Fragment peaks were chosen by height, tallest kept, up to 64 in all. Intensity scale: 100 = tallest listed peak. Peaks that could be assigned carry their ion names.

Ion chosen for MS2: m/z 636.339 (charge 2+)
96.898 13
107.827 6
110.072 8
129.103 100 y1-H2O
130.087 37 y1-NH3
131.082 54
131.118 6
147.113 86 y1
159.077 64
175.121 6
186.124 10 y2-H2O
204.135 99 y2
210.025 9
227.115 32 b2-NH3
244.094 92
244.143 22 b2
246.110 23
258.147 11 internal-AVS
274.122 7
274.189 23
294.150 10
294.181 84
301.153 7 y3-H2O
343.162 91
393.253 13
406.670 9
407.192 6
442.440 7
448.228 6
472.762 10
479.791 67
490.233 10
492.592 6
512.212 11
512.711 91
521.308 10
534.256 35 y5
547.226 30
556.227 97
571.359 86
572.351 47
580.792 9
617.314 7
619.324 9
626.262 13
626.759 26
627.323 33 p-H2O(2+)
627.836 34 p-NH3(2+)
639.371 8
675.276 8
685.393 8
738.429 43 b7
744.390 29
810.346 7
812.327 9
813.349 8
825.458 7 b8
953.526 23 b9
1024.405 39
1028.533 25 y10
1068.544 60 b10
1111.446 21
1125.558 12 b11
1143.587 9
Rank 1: SRPLNAVSQDGK - 0.99
Neutral mass: 1270.663 Da

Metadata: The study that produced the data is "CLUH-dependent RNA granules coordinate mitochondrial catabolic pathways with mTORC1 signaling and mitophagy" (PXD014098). Taxon: Mus musculus. Sample conditions: material: primary hepatocytes; genotype: liver-specific Cluh knockout. Protein cleavage by trypsin. Peptides were fragmented with HCD and the spectra were recorded on Q Exactive.